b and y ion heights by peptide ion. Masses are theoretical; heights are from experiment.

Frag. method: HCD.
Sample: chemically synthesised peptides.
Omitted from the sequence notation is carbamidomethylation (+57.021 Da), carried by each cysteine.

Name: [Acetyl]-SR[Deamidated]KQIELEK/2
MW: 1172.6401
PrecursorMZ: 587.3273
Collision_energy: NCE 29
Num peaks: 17
147.11 43 y1
276.16 22 y2
287.14 3 b2
389.24 29 y3
393.21 7 b6(2+)
415.23 2 b3
444.26 62 y7(2+)
518.28 26 y4
522.81 14 y8(2+)
543.29 8 b4
631.37 29 y5
656.37 10 b5
759.42 59 y6
785.42 11 b6
887.52 100 y7
898.50 9 b7
1027.54 10 b8

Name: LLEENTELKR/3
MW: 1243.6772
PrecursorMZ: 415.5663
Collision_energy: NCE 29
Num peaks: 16
175.12 40 y1
208.65 3 y3(2+)
227.18 26 b2
303.21 24 y2
323.70 12 y5(2+)
356.22 2 b3
380.72 29 y6(2+)
416.30 53 y3
445.24 36 y7(2+)
509.76 100 y8(2+)
545.34 45 y4
566.30 71 y9(2+)
646.39 44 y5
760.43 66 y6
889.47 50 y7
1018.52 12 y8

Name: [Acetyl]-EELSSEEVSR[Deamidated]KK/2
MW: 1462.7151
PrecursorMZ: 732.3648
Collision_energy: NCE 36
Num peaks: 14
147.11 15 y1
275.21 37 y2
301.10 100 b2
414.19 29 b3
432.29 2 y3
501.22 11 b4
519.32 15 y4
525.77 2 y9(2+)
618.39 8 y5
747.44 7 y6
876.48 6 y7
963.51 15 y8
1050.54 24 y9
1163.63 3 y10

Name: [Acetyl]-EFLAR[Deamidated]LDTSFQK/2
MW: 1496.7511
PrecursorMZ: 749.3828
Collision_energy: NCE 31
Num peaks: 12
147.11 9 y1
275.17 4 y2
319.13 100 b2
422.24 5 y3
432.21 52 b3
503.25 25 b4
509.27 11 y4
610.32 22 y5
725.35 34 y6
838.43 49 y7
995.52 9 y8
1066.55 26 y9

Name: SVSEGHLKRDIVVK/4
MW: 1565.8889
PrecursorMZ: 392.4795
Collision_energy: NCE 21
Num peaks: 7
147.11 1 y1
187.11 6 b2
388.91 2 y10(3+)
431.93 1 y11(3+)
460.94 100 y12(3+)
493.96 3 y13(3+)
582.86 5 y10(2+)

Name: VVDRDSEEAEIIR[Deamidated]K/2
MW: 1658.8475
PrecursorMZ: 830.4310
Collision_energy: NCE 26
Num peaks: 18
147.11 69 y1
304.20 57 y2
417.28 27 y3
501.23 6 b9(2+)
530.37 13 y4
565.75 43 b10(2+)
585.30 15 b5
622.29 69 b11(2+)
673.85 29 y11(2+)
678.84 41 b12(2+)
730.45 5 y6
801.37 13 b7
930.42 16 b8
1001.45 11 b9
1130.50 79 b10
1243.58 100 b11
1356.66 78 b12
1513.75 25 b13

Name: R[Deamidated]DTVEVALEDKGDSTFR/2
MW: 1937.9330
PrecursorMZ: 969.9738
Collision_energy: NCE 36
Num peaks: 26
175.12 14 y1
273.12 7 b2
322.19 5 y2
374.17 14 b3
423.24 4 y3
473.24 2 b4
510.27 76 y4
584.29 8 y10(2+)
602.28 1 b5
619.80 8 y11(2+)
625.29 5 y5
669.34 8 y12(2+)
682.32 28 y6
733.86 9 y13(2+)
783.39 5 y14(2+)
810.41 77 y7
833.92 5 y15(2+)
891.43 8 y16(2+)
925.44 34 y8
1054.48 49 y9
1167.56 56 y10
1238.60 100 y11
1337.67 44 y12
1466.71 42 y13
1565.78 6 y14
1666.83 1 y15

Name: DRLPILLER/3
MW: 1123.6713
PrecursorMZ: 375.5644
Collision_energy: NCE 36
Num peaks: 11
175.12 44 y1
272.14 56 b2
298.18 1 b5(2+)
304.16 20 y2
385.22 100 b3
417.25 47 y3
482.27 6 b4
530.33 44 y4
595.36 21 b5
643.41 3 y5
708.44 2 b6

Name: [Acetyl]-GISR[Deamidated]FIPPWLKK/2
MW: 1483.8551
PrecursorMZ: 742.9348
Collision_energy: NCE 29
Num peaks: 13
147.11 2 y1
213.12 12 b2
275.21 3 y2
300.16 14 b3
457.24 16 b4
514.82 2 y8(2+)
593.36 2 y9(2+)
604.31 18 b5
636.88 6 y10(2+)
717.39 3 b6
768.48 100 y6
881.56 23 y7
1028.63 29 y8

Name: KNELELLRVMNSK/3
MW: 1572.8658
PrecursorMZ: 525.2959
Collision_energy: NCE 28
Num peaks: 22
147.11 9 y1
234.14 7 y2
243.14 2 b4(2+)
348.19 4 y3
479.23 4 y4
480.79 8 y8(2+)
498.80 2 b8(2+)
545.31 6 y9(2+)
578.30 2 y5
601.85 18 y10(2+)
613.85 4 b10(2+)
614.31 2 b5
666.37 28 y11(2+)
670.87 7 b11(2+)
714.39 10 b12(2+)
723.39 100 y12(2+)
727.40 2 b6
734.40 2 y6
847.48 2 y7
960.57 2 y8
1089.61 5 y9
1202.69 4 y10

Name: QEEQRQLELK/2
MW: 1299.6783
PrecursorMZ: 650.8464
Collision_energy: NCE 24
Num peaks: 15
147.11 33 y1
258.11 4 b2
260.20 83 y2
387.15 6 b3
389.24 10 y3
457.77 5 y7(2+)
521.25 29 b8(2+)
522.30 17 y8(2+)
577.79 27 b9(2+)
586.82 4 y9(2+)
912.45 15 b7
914.54 13 y7
1041.50 100 b8
1043.58 12 y8
1154.58 39 b9